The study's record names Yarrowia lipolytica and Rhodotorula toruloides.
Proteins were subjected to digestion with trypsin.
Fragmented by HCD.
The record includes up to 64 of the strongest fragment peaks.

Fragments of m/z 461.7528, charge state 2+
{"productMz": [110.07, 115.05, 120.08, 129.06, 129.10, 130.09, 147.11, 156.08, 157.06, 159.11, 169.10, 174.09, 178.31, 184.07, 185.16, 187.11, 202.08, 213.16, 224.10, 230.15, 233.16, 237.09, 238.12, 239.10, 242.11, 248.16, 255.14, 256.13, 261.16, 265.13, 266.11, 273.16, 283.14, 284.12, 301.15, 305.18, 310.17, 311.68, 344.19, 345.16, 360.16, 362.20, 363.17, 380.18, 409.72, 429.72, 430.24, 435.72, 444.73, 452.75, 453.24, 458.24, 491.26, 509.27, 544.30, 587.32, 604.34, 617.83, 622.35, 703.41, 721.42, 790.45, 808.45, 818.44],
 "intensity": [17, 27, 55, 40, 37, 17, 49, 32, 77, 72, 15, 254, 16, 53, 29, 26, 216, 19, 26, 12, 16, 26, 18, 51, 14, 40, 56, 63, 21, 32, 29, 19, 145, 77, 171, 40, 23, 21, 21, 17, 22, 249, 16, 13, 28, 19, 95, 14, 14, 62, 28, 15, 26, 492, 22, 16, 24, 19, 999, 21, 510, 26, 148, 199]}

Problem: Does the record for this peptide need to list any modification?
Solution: No, none.

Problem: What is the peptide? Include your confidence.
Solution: NSVLFGGTK, very strong, 99%

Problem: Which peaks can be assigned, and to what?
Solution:
m/z 115.05: int. GG
m/z 120.08: immonium F
m/z 129.10: y1-H2O
m/z 130.09: y1-NH3
m/z 147.11: y1
m/z 159.11: int. SV-CO
m/z 169.10: int. SV-H2O
m/z 174.09: a2
m/z 184.07: b2-H2O
m/z 185.16: int. VL-CO
m/z 187.11: int. SV
m/z 202.08: b2
m/z 213.16: int. VL
m/z 230.15: y2-H2O
m/z 233.16: int. LF-CO
m/z 248.16: y2
m/z 261.16: int. LF
m/z 273.16: a3
m/z 283.14: b3-H2O
m/z 284.12: b3-NH3
m/z 301.15: b3
m/z 305.18: y3
m/z 311.68: y6^2
m/z 344.19: y4-H2O
m/z 362.20: y4
m/z 363.17: int. FGGT
m/z 452.75: p-H2O^2
m/z 453.24: p-NH3^2
m/z 491.26: y5-H2O
m/z 509.27: y5
m/z 604.34: y6-H2O
m/z 622.35: y6
m/z 703.41: y7-H2O
m/z 721.42: y7
m/z 790.45: y8-H2O
m/z 808.45: y8

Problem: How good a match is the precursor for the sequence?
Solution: The calculated value is m/z 461.7533, and the resulting error is -1.0 ppm.

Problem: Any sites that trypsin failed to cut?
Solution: None present.

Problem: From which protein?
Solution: BY PROTMAP: gi|342320632|gb|EGU12571.1| Endoplasmic reticulum Ca-transporting P-type ATPase [Rhodotorula glutinis ATCC 204091] (FGENESH: predicted gene_1.103, A0A0K3C6G6, Rhodotorula toruloides), residues 411 to 419 (not unique: other genes encoding it, 3).

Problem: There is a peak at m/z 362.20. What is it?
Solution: m/z 362.20 is labelled y4, which refers to the last 4 residues (GGTK), charge 1+.